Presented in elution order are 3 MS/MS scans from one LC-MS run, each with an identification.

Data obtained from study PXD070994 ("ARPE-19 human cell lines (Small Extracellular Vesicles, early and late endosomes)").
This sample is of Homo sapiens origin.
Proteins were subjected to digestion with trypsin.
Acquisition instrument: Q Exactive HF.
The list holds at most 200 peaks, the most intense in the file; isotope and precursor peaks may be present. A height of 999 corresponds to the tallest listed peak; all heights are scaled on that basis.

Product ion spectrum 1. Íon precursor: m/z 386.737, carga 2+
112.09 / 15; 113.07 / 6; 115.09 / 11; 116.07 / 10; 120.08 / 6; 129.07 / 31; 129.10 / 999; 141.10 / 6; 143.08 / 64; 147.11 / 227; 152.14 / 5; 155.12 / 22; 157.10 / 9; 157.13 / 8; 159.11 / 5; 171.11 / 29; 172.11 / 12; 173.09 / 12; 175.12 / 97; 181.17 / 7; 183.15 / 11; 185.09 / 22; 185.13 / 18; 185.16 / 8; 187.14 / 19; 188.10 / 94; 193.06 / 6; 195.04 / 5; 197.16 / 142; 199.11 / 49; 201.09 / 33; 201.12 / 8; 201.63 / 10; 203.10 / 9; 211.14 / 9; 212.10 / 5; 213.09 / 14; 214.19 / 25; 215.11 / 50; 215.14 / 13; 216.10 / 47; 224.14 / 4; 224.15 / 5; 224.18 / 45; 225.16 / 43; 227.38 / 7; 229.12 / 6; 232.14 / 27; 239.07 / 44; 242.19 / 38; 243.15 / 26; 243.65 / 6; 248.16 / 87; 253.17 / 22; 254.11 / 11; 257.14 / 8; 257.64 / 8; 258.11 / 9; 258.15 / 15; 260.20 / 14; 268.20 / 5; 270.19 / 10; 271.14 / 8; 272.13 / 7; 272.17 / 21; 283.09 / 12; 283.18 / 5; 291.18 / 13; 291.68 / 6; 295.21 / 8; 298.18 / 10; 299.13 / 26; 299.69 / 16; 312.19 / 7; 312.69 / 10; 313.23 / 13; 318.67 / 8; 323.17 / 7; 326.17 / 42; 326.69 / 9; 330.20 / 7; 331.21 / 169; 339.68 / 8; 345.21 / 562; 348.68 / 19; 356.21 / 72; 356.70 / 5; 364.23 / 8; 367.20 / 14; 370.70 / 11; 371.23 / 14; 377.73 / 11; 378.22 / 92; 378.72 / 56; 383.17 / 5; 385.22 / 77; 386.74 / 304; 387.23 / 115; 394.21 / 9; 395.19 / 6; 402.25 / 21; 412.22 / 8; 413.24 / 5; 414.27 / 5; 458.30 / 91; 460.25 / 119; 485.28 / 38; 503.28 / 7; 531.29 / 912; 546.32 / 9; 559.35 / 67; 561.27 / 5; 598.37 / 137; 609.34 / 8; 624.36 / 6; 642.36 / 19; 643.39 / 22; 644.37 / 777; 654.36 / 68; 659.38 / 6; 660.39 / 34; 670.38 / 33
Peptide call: KLAEVGR
Confidence: 99%
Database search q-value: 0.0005 | Source protein: Integrin alpha-IIb (ITGA2B, P08514) | Precursor neutral mass: 771.459 Da | Stretches of unproven order: none
Assigned peaks:
ion	m/z
y1	175.12
y2	232.14
y3	331.21
y4	460.25
y5	531.29
y6	644.37
b2	242.19
b3	313.23
b6²⁺	299.69
y2-NH3	215.11
y5-H2O²⁺	257.14
b2-H2O	224.18
b2-NH3	225.16
b3-H2O	295.21
a2	214.19
prec-H2O²⁺	377.73
prec-NH3²⁺	378.22
prec²⁺	386.74
internal VG-CO	129.10
internal VG	157.10
internal LA-CO	157.13
internal AE-CO	173.09
internal LA	185.13
internal AE	201.09
internal EV-CO	201.12
internal EV	229.12
internal LAEV	413.24
immonium R-NH3	112.09
prec-NH3²⁺ 13C	378.72
Probable co-eluting peptide: NTTIPTK (2+), giving y1 147.11, b2 216.10, y2 248.16, y3 345.21, y4 458.30, y5 559.35, y6 660.39

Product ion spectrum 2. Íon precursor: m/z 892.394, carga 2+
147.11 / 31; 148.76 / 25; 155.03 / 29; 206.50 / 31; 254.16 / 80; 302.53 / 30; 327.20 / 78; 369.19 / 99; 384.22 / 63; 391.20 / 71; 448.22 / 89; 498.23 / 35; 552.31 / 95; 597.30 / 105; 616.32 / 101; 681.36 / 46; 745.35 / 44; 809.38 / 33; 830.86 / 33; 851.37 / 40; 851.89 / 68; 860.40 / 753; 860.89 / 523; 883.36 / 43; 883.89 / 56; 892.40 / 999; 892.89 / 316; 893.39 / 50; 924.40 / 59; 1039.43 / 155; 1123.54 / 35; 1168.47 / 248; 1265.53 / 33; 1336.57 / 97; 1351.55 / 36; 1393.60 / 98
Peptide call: RPDEVPDDDEPAGPM[Oxidation]K
Confidence: 99%
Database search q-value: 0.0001 | Source protein: Neuroplastin (NPTN, Q9Y639) | Precursor neutral mass: 1782.773 Da | Stretches of unproven order: R1-P2, P6-D7, P14-M15
Assigned peaks:
ion	m/z
y1	147.11
y3	391.20
y4	448.22
y6	616.32
y7	745.35
y8	860.40
b2	254.16
b3	369.19
b4	498.23
b5	597.30
b7	809.38
b8	924.40
b9	1039.43
b10	1168.47
b11	1265.53
b12	1336.57
b13	1393.60
y3-CH4SO	327.20
y4-CH4SO	384.22
y6-CH4SO	552.31
y7-CH4SO	681.36
prec-NH3²⁺	883.89

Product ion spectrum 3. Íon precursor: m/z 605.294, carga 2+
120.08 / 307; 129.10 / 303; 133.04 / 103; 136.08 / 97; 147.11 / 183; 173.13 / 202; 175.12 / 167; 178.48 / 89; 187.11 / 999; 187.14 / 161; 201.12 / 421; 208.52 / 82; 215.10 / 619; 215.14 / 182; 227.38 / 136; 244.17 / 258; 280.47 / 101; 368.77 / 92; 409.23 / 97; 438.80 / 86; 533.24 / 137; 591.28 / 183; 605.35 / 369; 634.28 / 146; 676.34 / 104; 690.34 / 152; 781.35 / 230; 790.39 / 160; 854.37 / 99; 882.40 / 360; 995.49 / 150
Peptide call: DVLTFTC[Carbamidomethyl]EPK
Confidence: 99%
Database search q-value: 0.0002 | Source protein: Pregnancy-specific beta-1-glycoprotein 4 (PSG4, Q00888) | Precursor neutral mass: 1208.573 Da | Stretches of unproven order: D1-V2, C7-E8
Assigned peaks:
ion	m/z
y1	147.11
y2	244.17
y4	533.24
y5	634.28
y6	781.35
y7	882.40
y8	995.49
b2	215.10
y1-H2O	129.10
a2	187.11
internal LT-CO	187.14
internal LT	215.14
immonium F	120.08
immonium C(cam)	133.04